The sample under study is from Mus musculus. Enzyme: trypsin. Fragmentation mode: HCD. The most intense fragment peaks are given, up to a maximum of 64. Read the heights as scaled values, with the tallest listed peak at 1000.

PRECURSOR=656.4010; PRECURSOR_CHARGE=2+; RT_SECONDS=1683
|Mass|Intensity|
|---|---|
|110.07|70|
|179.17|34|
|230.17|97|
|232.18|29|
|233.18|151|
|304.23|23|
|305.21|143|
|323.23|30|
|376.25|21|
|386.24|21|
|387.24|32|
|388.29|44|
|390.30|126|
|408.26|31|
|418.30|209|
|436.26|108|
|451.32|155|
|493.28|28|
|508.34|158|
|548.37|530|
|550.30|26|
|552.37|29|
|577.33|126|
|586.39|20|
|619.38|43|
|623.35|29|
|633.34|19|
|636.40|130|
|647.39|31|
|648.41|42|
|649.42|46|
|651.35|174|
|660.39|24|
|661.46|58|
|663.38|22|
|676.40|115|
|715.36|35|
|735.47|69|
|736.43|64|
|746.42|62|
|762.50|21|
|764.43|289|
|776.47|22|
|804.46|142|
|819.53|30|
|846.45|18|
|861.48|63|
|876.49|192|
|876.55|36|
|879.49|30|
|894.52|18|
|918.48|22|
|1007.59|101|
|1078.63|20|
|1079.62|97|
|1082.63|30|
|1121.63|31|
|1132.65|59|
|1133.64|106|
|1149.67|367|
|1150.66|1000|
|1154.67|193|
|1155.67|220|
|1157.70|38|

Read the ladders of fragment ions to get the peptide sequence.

The 2+ precursor at m/z 656.4010 corresponds to a neutral mass of 1310.787 Da.

From the C-terminus, the y series, with water plus one proton (19.018) as its origin:
y1 451.32: +432.30 = K(+304.21)
y2 548.37: +97.05 = P
y3 661.46: +113.09 = L/I
y4 762.50: +101.04 = T
y5 819.53: +57.03 = G
y6 876.55: +57.02 = G
From the last y ion to the whole peptide (MH+): 435.24 = M with the terminal +304.21

Starting from a proton (1.007), the b series reads from the N-terminus:
b1 436.26: +435.25 = M with the terminal +304.21
b2 493.28: +57.02 = G
b3 550.30: +57.02 = G
b4 651.35: +101.05 = T
b5 764.43: +113.08 = L/I
b6 861.48: +97.05 = P
Beyond the last b ion, up to the whole peptide (MH+, less water): 432.30 = K(+304.21)

Peptide matched to the spectrum: (+304.21)-MGGTLPK(+304.21), computed mass 1310.788 Da. These steps cannot tell L from I.

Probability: 99%
Peak assignments: y2 (548.37), b5 (764.43), b4 (651.35), y1 (451.32), whole tag (305.21), b1 (436.26), a5 (736.43), b6 (861.48), b5-H2O (746.42), y3 (661.46), y6 (876.55), a1 (408.26), precursor-H2O++ (647.39), y5 (819.53), a4 (623.35), b2 (493.28), b3 (550.30), y4 (762.50), b4-H2O (633.34)